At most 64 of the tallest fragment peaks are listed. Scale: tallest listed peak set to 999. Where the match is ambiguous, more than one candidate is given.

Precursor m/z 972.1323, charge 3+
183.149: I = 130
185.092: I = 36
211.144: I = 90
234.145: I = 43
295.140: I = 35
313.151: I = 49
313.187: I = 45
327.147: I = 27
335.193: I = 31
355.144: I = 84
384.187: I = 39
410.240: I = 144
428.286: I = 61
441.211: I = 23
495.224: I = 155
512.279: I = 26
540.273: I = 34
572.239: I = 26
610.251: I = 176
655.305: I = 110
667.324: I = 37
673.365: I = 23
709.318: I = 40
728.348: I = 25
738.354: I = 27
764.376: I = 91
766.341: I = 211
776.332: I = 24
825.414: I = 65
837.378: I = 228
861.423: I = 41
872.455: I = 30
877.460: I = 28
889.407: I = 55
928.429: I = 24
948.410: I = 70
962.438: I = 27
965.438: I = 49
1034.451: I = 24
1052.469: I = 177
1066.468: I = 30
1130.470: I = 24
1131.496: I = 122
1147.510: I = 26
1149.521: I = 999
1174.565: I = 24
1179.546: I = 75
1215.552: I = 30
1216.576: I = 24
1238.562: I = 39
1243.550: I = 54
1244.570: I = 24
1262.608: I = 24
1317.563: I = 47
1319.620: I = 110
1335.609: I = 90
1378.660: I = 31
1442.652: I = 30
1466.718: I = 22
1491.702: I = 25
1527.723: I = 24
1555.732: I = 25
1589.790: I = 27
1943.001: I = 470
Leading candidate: LPPSKPPC(+57.02)PPM(+15.99)TEFGIPSQAGVDC(+57.02)TSK
Assignment confidence: 0.99
Elemental formula: C126H200N32O41S3
Precursor mass error: +1.4 ppm
From protein: Uncharacterized protein (g.13461, A0A1B6FSX0)
Fragment ions: 183.149 a2, 185.092 int. PS, 211.144 b2, 234.145 y2, 295.140 int. PSQ-H2O, 313.151 int. PSQ, 313.187 int. PSK, 335.193 y3, 355.144 int. PPC(+57.02), 384.187 int. PSQA, 410.240 int. PPSK, 441.211 int. PSQAG, 495.224 y4, 572.239 int. PPM(+15.99)TE, 610.251 y5, 667.324 int. PSKPPC(+57.02), 709.318 y6, 766.341 y7, 837.378 y8, 877.460 b8, 948.410 y9-NH3, 965.438 y9, 1034.451 y10-H2O, 1052.469 y10, 1149.521 y11, 1262.608 y12, 1319.620 y13

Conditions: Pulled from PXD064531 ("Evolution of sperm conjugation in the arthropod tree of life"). Peptides were produced with trypsin as the protease. Tandem mass spectra were obtained on Orbitrap Fusion Lumos.